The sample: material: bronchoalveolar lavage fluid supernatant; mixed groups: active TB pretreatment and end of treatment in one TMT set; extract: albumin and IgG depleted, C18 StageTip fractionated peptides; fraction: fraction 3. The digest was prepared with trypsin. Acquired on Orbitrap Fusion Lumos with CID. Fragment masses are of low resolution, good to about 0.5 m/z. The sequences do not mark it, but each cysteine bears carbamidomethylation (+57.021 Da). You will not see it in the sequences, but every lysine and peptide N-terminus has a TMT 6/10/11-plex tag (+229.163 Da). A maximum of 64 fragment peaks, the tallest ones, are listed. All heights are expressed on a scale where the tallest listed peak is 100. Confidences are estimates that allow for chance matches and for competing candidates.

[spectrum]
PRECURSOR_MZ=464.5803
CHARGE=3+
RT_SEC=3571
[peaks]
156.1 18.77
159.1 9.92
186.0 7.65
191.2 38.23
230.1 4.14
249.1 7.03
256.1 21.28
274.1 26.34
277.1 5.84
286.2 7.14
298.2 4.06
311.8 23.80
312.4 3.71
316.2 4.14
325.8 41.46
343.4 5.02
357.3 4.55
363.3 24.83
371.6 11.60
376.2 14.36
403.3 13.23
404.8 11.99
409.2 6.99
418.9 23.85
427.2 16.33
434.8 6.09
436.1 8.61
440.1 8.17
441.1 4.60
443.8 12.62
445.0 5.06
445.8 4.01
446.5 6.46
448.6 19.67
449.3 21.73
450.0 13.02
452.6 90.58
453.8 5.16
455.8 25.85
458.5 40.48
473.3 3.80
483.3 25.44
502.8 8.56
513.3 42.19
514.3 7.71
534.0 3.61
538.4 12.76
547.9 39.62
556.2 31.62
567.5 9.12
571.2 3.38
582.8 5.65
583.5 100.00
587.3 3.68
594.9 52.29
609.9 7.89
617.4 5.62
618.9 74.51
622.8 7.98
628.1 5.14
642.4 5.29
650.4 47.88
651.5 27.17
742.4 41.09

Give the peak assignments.
583.5: b8++, 618.9: b9++, 650.4: b4, 513.3: b3, 325.8: b4++, 742.4: y6, 458.5: precursor-H2O+++, 547.9: b7++, 556.2: y5, 483.3: b6++, 418.9: b5++, 156.1: y1, 427.2: y4, 371.6: y6++, 159.1: imm W, 440.1: y7++, 514.3: b3 isotope, 298.2: y3

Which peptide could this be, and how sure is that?
LLGHWEEAAH
Confidence: 99%
Alternative assignments: none found